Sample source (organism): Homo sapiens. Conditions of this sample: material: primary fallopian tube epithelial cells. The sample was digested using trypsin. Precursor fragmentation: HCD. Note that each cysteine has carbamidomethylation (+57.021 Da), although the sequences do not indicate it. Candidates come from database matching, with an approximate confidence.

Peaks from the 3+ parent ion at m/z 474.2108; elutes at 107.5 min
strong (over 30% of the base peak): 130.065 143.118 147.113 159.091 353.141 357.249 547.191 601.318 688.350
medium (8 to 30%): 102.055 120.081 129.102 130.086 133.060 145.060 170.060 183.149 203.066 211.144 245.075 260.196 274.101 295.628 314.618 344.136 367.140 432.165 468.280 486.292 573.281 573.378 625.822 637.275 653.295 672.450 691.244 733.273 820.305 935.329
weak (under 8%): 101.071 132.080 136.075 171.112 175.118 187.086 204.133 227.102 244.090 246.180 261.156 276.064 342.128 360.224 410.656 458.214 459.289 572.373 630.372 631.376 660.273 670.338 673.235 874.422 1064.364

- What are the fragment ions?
  147.113 -> y1 | 260.196 -> y2 | 357.249 -> y3 | 486.292 -> y4 | 601.318 -> y5 | 688.350 -> y6 | 874.422 -> y7 | 573.281 -> y9++ | 653.295 -> y10++ | 276.064 -> b2 | 432.165 -> b3 | 547.191 -> b4 | 274.101 -> b4++ | 733.273 -> b5 | 367.140 -> b5++ | 820.305 -> b6 | 410.656 -> b6++ | 935.329 -> b7 | 1064.364 -> b8 | 129.102 -> y1-H2O | 130.086 -> y1-NH3 | 468.280 -> y4-H2O | 670.338 -> y6-H2O | 183.149 -> int(PI-CO) | 203.066 -> int(SD) | 211.144 -> int(PI) | 227.102 -> int(EP) | 245.075 -> int(DE) | 342.128 -> int(DEP) | 458.214 -> int(RDW) | 102.055 -> Imm-E | 159.091 -> Imm-W

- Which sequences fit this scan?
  {"DCRDWSDEPIK": 0.98}

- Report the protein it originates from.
  Low-density lipoprotein receptor (LDLR, P01130), residues 301 to 311 (not unique: other genes encoding it, 1).